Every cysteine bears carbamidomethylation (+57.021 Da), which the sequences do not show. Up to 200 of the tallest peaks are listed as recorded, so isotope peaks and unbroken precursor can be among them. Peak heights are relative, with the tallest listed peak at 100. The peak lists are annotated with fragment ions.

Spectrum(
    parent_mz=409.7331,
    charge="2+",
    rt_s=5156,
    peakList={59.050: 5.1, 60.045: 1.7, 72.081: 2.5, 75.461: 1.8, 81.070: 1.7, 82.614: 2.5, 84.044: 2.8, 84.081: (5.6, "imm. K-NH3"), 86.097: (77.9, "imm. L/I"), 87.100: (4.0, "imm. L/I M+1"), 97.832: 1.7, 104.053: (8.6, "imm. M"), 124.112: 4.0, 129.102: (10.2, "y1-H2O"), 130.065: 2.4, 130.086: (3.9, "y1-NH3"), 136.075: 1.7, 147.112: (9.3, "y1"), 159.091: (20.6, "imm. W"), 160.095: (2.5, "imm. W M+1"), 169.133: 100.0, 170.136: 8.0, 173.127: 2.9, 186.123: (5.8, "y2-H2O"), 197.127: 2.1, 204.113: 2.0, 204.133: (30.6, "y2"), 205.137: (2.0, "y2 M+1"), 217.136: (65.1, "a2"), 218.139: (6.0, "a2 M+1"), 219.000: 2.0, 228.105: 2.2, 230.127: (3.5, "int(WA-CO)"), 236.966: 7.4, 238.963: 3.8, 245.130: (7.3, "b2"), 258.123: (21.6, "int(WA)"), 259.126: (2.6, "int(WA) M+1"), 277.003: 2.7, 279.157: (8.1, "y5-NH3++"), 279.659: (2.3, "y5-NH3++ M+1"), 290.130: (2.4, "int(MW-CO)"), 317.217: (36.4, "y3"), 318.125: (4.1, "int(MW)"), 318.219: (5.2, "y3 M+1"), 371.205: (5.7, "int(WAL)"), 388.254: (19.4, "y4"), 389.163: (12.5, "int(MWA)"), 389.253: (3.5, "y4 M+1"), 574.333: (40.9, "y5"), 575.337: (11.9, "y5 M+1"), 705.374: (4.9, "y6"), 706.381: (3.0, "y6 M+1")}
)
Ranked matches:
  LMWALGK (99%)
Mods: none; Monoisotopic mass: 817.4520 Da; Mass error: -0.5 ppm; Intensity explained: 74%; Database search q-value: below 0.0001; Protein: asparaginase (BATR1942_10075, A0ABM5LYI0); Position in protein: 301-307; Precursor neutral mass: 817.452 Da; Stretches of unproven order: none

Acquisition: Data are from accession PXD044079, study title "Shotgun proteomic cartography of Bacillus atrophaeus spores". The origin of the sample is Bacillus atrophaeus ATCC 9372. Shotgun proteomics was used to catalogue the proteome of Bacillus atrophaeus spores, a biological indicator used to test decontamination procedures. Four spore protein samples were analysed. Experimental condition: strain: ATCC 9372; material: spores; extract: SDS-PAGE single band, trypsin digest. The protein sample was treated with trypsin for digestion. MS used: Q Exactive HF.